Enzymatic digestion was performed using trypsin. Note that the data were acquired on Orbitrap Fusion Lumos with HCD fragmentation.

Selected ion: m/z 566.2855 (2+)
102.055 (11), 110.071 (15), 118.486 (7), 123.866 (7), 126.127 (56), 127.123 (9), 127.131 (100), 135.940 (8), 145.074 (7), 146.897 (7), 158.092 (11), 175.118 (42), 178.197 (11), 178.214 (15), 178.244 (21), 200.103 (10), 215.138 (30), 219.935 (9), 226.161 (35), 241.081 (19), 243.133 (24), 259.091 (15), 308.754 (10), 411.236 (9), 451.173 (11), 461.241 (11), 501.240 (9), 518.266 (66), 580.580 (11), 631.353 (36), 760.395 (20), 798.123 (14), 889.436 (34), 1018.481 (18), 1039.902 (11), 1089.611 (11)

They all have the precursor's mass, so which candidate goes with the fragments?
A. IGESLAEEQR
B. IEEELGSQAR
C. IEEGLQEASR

Best fit: B
How many b and y ions does each candidate match? 2 for A, 8 for B and 5 for C.

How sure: firm, 99%
Ions assigned: {"102.055": "imm(E)", "158.092": "y1-17", "175.118": "y1", "200.103": "QA internal", "215.138": "a2", "241.081": "EE-18 internal", "243.133": "b2", "259.091": "EE internal", "461.241": "y4", "501.240": "y5-17", "518.266": "y5", "631.353": "y6", "760.395": "y7", "889.436": "y8", "1018.481": "y9"}